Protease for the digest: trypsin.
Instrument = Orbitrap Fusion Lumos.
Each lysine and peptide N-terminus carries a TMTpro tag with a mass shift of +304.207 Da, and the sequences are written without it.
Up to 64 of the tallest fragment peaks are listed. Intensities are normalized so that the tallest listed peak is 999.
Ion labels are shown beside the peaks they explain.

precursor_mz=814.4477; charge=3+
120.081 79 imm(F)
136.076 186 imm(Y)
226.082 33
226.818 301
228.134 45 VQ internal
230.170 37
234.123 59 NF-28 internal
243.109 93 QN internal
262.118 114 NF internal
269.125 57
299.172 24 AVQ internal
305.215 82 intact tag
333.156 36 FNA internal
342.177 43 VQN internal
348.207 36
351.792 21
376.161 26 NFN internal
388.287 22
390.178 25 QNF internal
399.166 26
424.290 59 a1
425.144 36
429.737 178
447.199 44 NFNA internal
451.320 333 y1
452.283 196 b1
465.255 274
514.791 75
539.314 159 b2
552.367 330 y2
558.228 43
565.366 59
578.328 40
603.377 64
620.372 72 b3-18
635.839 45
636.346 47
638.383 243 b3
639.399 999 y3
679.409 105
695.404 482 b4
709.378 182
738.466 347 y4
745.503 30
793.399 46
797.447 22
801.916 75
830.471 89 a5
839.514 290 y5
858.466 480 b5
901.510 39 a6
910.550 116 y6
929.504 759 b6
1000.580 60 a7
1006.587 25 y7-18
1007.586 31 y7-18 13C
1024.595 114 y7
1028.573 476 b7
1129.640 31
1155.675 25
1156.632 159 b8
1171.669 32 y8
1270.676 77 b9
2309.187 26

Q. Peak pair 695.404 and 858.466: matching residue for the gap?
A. The gap amounts to 163.062; the matching residue is tyrosine (Y) at residue mass 163.063.

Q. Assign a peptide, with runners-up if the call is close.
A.
- FSVGYAVQNFNATVSTK (0.99)

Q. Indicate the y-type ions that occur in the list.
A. y1, y2, y3, y4, y5, y6, y7 and y8.

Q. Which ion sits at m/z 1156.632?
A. Ion: b8. m/z: 1156.632. Corresponds to the first 8 residues (FSVGYAVQ), charge 1+.

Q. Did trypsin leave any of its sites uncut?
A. Missed sites: 0.

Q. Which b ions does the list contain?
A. b1, b2, b3, b4, b5, b6, b7, b8 and b9.